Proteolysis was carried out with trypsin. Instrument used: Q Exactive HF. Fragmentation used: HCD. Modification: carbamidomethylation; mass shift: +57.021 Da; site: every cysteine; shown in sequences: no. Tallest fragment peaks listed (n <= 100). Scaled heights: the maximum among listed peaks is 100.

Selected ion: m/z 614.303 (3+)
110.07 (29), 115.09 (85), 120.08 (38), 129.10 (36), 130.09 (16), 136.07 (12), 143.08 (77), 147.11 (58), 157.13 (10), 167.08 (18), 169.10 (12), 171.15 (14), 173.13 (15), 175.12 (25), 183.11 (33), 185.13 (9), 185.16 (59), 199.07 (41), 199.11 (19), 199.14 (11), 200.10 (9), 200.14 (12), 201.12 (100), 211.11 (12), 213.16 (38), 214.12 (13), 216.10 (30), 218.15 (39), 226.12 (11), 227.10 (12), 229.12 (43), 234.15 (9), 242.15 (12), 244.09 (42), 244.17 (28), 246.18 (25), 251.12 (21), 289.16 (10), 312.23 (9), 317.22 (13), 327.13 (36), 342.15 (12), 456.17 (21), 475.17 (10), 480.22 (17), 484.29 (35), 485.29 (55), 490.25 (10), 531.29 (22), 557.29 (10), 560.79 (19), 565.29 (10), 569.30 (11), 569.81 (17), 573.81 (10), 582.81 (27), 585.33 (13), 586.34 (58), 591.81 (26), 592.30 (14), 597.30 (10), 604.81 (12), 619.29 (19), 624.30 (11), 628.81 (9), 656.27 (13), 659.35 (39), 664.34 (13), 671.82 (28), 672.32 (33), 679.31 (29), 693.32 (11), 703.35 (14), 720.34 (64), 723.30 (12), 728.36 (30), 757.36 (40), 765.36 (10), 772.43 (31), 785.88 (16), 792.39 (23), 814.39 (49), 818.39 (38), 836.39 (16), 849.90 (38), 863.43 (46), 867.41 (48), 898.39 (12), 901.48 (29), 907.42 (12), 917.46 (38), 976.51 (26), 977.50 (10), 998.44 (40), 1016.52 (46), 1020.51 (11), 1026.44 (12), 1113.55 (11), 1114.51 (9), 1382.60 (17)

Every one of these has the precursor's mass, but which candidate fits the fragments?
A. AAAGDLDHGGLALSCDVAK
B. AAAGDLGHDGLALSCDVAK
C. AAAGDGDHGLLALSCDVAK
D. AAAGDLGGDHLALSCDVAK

D = AAAGDLGGDHLALSCDVAK. Matched b and y ions by option: 14 for A, 14 for B, 14 for C and 16 for D.

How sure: confident, 99%
Ions assigned: y(2)-NH3 (201.12), a(2) (115.09), b(2) (143.08), y(1) (147.11), y(16)^2+ (814.39), y(8) (863.43), int AGD (244.09), y(2) (218.15), y(17)^2+ (849.90), y(1)-H2O (129.10), y(14)^2+ (728.36), imm(H) (110.07), y(6) (679.31), y(13)^2+ (671.82), y(9) (976.51), y(7) (792.39), y(15)^2+ (785.88), y(1)-NH3 (130.09), y(3) (317.22), b(3) (214.12), y(2)-H2O (200.14), y(10) (1113.55), y(10)^2+ (557.29), int AAG (200.10)